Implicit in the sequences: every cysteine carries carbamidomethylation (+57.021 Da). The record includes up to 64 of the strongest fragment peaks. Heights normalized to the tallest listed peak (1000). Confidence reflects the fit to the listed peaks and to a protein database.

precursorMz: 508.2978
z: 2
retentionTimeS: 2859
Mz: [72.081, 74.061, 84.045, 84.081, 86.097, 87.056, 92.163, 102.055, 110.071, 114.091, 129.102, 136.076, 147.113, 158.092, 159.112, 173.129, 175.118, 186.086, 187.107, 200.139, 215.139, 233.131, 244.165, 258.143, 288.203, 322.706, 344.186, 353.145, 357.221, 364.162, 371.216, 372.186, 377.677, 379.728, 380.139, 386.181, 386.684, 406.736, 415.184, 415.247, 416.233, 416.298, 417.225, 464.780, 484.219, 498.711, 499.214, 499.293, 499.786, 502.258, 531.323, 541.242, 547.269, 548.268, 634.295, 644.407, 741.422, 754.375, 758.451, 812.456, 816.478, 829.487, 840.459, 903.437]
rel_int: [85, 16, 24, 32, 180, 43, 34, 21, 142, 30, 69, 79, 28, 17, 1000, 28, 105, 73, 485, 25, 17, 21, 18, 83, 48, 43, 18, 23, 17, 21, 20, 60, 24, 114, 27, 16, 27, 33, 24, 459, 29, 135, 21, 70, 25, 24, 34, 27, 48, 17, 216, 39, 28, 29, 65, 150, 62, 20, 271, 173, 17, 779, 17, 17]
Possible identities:
1. SVANIDKLR - 50%
2. SVANLDKLR - 50%
Matched peaks (top candidate):
72.081	immonium V
84.081	immonium K-NH3
86.097	immonium L/I
87.056	immonium N
158.092	y1-NH3+
159.112	a2+
175.118	y1+
186.086	internal AN
187.107	b2+
258.143	b3+
288.203	y2+
322.706	y5++
371.216	y6-NH3++
372.186	b4+
379.728	y6++
406.736	y7-NH3++
415.247	y7++
416.298	y3+
464.780	y8++
499.293	parent-H2O++
499.786	parent-NH3++
531.323	y4+
644.407	y5+
741.422	y6-NH3+
758.451	y6+
812.456	y7-NH3+
829.487	y7+

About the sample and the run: The enzyme used for digestion was trypsin. The instrument in this experiment was Q Exactive HF; ions were fragmented by HCD.